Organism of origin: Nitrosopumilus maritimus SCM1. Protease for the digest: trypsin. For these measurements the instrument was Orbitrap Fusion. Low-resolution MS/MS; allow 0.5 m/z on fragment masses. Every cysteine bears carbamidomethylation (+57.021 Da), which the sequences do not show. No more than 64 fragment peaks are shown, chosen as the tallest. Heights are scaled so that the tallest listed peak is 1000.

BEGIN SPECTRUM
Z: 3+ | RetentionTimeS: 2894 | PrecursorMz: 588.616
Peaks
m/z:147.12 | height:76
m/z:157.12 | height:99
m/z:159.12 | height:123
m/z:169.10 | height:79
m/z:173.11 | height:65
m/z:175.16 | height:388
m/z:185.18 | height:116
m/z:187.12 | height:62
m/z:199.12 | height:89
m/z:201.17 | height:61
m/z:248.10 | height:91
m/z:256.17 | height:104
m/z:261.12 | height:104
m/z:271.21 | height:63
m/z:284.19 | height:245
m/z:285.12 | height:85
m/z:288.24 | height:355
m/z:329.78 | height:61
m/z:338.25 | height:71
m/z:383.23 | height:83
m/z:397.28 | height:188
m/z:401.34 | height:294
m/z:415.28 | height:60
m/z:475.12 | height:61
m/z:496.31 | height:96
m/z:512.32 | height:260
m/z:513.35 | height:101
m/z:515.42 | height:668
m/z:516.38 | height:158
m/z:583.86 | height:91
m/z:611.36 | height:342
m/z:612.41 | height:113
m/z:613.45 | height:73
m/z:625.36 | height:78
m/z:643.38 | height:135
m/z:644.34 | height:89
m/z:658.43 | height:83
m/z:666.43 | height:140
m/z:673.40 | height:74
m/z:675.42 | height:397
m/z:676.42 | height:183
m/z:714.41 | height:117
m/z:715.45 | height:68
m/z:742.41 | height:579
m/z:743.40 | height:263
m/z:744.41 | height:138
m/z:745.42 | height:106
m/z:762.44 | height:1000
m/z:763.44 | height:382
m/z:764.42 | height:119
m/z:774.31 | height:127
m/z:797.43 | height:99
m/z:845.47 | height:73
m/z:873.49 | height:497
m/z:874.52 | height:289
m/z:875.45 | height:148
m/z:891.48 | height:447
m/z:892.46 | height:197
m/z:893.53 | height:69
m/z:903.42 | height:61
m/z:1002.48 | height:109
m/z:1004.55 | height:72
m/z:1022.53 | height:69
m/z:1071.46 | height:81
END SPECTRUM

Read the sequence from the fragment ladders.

Precursor (3+) at m/z 588.616: neutral mass 1762.826 Da.

y ladder, starting at 19.018 for water plus a proton, read from the C-terminus:
y1 175.16: +156.14 = R
y2 288.24: +113.08 = L/I
y3 401.34: +113.10 = L/I
y4 515.42: +114.08 = N
y5 675.42: +160.00 = C(+57.02)
y6 762.44: +87.02 = S
y7 891.48: +129.04 = E
y8 1022.53: +131.05 = M
Beyond the last y ion, up to the whole peptide (MH+): 741.30 = an unresolved gap

Reading from the N-terminal end, the b series starts at a proton (1.007):
b ion 383.23: +382.22 = an unresolved gap
b ion 496.31: +113.08 = L/I
b ion 611.36: +115.05 = D
b ion 742.41: +131.05 = M
b ion 873.49: +131.08 = M
b ion 1002.48: +128.99 = E

The steps fix [382.22]LDMMESCNLLR, where a mass stands for residues that they leave open. Read L as L or I.

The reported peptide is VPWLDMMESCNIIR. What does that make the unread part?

382.22: VPW, 382.200 by calculation
The peptide's calculated mass is 1762.820 Da.

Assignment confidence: confident, 99%
Identified fragments: 762.44 -> y6, 515.42 -> y4, 742.41 -> b6, 873.49 -> b7, 891.48 -> y7, 675.42 -> y5, 175.16 -> y1, 763.44 -> y6 isotope, 288.24 -> y2, 611.36 -> b5, 401.34 -> y3, 874.52 -> b7 isotope, 743.40 -> b6 isotope, 892.46 -> y7 isotope, 676.42 -> y5 isotope, 516.38 -> y4 isotope, 159.12 -> immonium W, 714.41 -> a6, 612.41 -> b5 isotope, 1002.48 -> b8, 157.12 -> y1-H2O, 496.31 -> b4, 658.43 -> y5-NH3, 383.23 -> b3, 1071.46 -> b9-H2O, 169.10 -> a2, 625.36 -> b10++, 673.40 -> b11-H2O++, 1004.55 -> y8-H2O, 338.25 -> y5++, 1022.53 -> y8, 271.21 -> y2-NH3, 201.17 -> y3++